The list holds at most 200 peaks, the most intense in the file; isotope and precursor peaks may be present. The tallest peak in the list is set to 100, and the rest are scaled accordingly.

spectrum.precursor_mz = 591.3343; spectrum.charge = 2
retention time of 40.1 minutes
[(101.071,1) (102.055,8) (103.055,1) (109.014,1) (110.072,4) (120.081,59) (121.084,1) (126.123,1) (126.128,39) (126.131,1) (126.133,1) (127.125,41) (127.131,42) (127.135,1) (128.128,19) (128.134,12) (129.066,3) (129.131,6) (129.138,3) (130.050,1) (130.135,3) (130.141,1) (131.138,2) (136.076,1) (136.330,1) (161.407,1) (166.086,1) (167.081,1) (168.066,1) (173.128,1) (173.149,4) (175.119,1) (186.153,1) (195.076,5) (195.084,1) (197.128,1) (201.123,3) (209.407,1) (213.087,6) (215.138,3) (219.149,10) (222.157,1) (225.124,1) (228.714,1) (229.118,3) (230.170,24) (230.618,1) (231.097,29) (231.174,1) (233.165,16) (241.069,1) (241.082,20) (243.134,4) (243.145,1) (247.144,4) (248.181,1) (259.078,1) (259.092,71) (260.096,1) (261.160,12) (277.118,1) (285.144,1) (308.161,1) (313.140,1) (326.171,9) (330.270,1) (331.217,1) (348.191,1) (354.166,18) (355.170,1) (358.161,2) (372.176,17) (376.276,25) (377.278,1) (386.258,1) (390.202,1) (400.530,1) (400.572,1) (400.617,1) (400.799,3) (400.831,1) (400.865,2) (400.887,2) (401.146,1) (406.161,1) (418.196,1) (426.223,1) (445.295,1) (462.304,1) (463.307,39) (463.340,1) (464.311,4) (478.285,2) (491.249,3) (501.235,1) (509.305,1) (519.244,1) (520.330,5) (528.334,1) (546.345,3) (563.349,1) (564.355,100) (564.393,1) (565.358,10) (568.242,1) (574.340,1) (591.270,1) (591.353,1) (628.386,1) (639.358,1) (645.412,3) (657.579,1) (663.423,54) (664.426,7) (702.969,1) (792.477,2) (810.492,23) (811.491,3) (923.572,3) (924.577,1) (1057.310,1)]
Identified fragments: 376.276 -> y1; 463.307 -> y2; 564.355 -> y3; 663.423 -> y4; 810.492 -> y5; 923.572 -> y6; 259.092 -> b2; 372.176 -> b3; 519.244 -> b4; 445.295 -> y2-H2O; 546.345 -> y3-H2O; 645.412 -> y4-H2O; 792.477 -> y5-H2O; 241.082 -> b2-H2O; 354.166 -> b3-H2O; 501.235 -> b4-H2O; 102.055 -> a1; 231.097 -> a2; 491.249 -> a4; 173.128 -> VT-CO internal; 201.123 -> VT internal; 215.138 -> EL-CO internal; 219.149 -> FV-CO internal; 225.124 -> EL-H2O internal; 233.165 -> LF-CO internal; 243.134 -> EL internal; 247.144 -> FV internal; 261.160 -> LF internal; 348.191 -> FVT internal; 390.202 -> ELF internal; 120.081 -> F immonium; 230.170 -> whole tag; 126.123 -> reporter; 126.128 -> reporter; 126.131 -> reporter; 126.133 -> reporter; 127.125 -> reporter; 127.131 -> reporter; 127.135 -> reporter; 128.128 -> reporter; 128.134 -> reporter; 129.131 -> reporter; 129.138 -> reporter; 130.135 -> reporter; 130.141 -> reporter; 131.138 -> reporter; 121.084 -> F immonium isotope; 231.174 -> whole tag isotope; 260.096 -> b2 isotope; 355.170 -> b3-H2O isotope; 377.278 -> y1 isotope; 464.311 -> y2 isotope; 565.358 -> y3 isotope; 664.426 -> y4 isotope; 811.491 -> y5 isotope; 924.577 -> y6 isotope
Ranked matches:
1. EELFVTSK[+229.1629] [0.99]
Mods: a TMT 6/10/11-plex tag on K8
Chemical formula: C51[13C]4H89N10[15N]O17
Precursor mass error: -0.2 ppm
Cleavages seen: 6 of 7
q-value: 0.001
Protein match: Aldo-keto reductase family 1 member A1 (Akr1a1, P51635)
Location: 73-80

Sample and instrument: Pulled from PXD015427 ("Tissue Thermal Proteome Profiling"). The origin of the sample is Rattus norvegicus. Proteolysis was carried out with trypsin. The peptide ions were fragmented by HCD; the mass spectrometer was Q Exactive.